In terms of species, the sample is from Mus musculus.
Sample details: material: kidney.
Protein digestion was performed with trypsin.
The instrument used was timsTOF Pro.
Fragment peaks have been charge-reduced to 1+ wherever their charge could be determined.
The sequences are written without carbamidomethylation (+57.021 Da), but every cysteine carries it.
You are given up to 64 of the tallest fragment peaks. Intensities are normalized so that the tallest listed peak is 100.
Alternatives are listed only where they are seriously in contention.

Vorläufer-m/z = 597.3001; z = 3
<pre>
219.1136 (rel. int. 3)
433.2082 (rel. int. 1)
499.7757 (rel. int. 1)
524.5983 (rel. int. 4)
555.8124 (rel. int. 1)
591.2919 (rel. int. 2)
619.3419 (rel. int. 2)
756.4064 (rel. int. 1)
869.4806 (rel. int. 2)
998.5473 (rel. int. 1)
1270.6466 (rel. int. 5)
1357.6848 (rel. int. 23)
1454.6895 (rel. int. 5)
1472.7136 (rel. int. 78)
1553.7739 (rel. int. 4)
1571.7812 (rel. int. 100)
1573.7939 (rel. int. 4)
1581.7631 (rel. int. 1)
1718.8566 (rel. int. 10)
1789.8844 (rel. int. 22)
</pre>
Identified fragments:
219.1136	b2
433.2082	b4
524.5983	y12(3+)
555.8124	y8(2+)
591.2919	precursor-H2O(3+)
619.3419	y4
756.4064	y5
869.4806	y6
1270.6466	y9
1357.6848	y10
1454.6895	y11-H2O
1472.7136	y11
1553.7739	y12-H2O
1571.7812	y12
1718.8566	y13
1789.8844	precursor
Likeliest peptide: AFVDSCLQLHETK[hydroxyisobutyryl]R
ID confidence: 85%
Molecular formula: C77H124N22O25S; Monoisotopic mass: 1788.8829 Da; Precursor error: -2.5 ppm; Share of listed intensity explained: 97%; Bond coverage: 9 of 13; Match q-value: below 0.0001; Source protein: Long-chain specific acyl-CoA dehydrogenase, mitochondrial (Acadl, P51174); Location: 346-359; Species: Mus musculus